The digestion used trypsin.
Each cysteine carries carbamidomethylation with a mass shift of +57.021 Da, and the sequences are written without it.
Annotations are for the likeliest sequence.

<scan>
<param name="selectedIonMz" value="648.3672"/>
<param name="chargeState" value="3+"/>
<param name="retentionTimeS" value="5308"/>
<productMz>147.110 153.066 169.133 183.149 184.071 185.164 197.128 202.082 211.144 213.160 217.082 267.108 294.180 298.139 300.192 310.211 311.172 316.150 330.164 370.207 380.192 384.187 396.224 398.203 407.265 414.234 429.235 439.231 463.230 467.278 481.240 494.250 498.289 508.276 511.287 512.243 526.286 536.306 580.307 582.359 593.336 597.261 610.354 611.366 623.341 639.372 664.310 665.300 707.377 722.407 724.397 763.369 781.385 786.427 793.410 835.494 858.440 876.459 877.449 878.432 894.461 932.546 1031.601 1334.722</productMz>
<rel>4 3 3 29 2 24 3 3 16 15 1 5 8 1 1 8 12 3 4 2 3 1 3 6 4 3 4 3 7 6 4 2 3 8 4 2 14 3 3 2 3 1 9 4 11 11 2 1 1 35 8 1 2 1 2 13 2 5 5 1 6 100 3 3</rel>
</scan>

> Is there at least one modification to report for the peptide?
Negative.

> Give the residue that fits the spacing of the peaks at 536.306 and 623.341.
With a residue mass of 87.032, serine (S) matches the gap of 87.035.

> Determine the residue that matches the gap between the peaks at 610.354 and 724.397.
Gap 114.043: asparagine (N), residue mass 114.043.

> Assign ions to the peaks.
147.110 (y1 +K) | 294.180 (y2 +F) | 407.265 (y3 +I) | 536.306 (y4 +E) | 623.341 (y5 +S) | 722.407 (y6 +V) | 835.494 (y7 +I) | 932.546 (y8 +P) | 1031.601 (y9 +V) | 213.160 (b2 +VI) | 300.192 (b3 +S) | 414.234 (b4 +N) | 511.287 (b5 +P) | 610.354 (b6 +V) | 724.397 (b7 +N) | 396.224 (b4-18) | 593.336 (b6-17) | 707.377 (b7-17) | 793.410 (b8-18) | 894.461 (b9-18) | 185.164 (a2) | 582.359 (a6) | 169.133 (PV-28 internal) | 183.149 (PI-28 internal) | 184.071 (SN-18 internal) | 197.128 (PV internal) | 202.082 (SN internal) | 211.144 (PI internal) | 217.082 (SE internal) | 298.139 (VSE-18 internal) | 310.211 (VPI internal) | 311.172 (NPV internal) | 316.150 (VSE internal) | 330.164 (SEI internal) | 398.203 (SNPV internal) | 429.235 (IVSE internal) | 526.286 (PIVSE internal) | 639.372 (PIVSEI internal)

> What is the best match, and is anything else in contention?
VISNPVNSTVPIVSEIFK (99%)